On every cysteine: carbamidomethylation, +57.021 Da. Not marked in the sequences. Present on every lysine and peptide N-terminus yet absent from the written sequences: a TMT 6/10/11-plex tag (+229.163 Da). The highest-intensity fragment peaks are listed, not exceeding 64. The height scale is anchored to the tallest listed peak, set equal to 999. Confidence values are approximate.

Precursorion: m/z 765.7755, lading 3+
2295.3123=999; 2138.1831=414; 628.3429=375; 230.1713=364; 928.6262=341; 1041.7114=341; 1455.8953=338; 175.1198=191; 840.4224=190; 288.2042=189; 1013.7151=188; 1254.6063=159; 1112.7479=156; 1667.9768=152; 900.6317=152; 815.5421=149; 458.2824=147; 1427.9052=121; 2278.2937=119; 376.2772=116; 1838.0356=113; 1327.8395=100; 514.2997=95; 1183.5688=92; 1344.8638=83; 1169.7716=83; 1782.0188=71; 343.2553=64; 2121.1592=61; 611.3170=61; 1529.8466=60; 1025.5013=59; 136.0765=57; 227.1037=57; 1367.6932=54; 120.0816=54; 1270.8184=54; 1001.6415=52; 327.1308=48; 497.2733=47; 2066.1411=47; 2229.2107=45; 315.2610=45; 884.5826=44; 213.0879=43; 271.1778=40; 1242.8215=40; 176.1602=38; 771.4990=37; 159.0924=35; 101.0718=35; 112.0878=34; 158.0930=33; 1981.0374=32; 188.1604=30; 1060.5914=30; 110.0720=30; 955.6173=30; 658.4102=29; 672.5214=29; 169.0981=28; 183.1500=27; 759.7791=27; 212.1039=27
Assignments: 101.0718 Q immonium, 112.0878 R-NH3 immonium, 158.0930 y1-NH3, 175.1198 y1, 212.1039 int(NP), 213.0879 int(PD), 227.1037 int(PE), 230.1713 cleaved tag, 271.1778 y2-NH3, 288.2042 y2, 315.2610 a1, 327.1308 int(PDN), 343.2553 b1, 458.2824 b2, 497.2733 y4-NH3, 514.2997 y4, 611.3170 y5-NH3, 628.3429 y5, 759.7791 precursor-H2O+++, 815.5421 b3, 840.4224 y7, 900.6317 a4, 928.6262 b4, 1013.7151 a5, 1025.5013 y9, 1041.7114 b5, 1112.7479 b6, 1169.7716 b7, 1183.5688 y11, 1242.8215 a8, 1254.6063 y12, 1270.8184 b8, 1327.8395 b9, 1367.6932 y13, 1427.9052 a10, 1455.8953 b10, 1667.9768 b12, 1782.0188 b13, 1838.0356 y15, 2295.3123 precursor
Best candidate: LDKLIAGTGQPDNPELR
Match confidence: 0.99
Alternative assignments: none in contention
Mods: only the fixed ones; Elemental formula: C95[13C]8H173N25[15N]2O31; Precursor error: +2.0 ppm; Explained intensity: 79%; Bond coverage: 14 of 16; Observed mass: 2294.305 Da; Order taken from the database: P11-D12, P14-E15

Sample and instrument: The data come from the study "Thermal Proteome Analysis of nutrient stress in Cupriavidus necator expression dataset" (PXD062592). The biological material was derived from Cupriavidus necator H16. The sample: strain: H16; material: cells. Digestion of the proteins employed trypsin. These spectra were measured on Q Exactive. Multiply charged fragments may be listed at their singly charged m/z, since the data were charge-deconvoluted.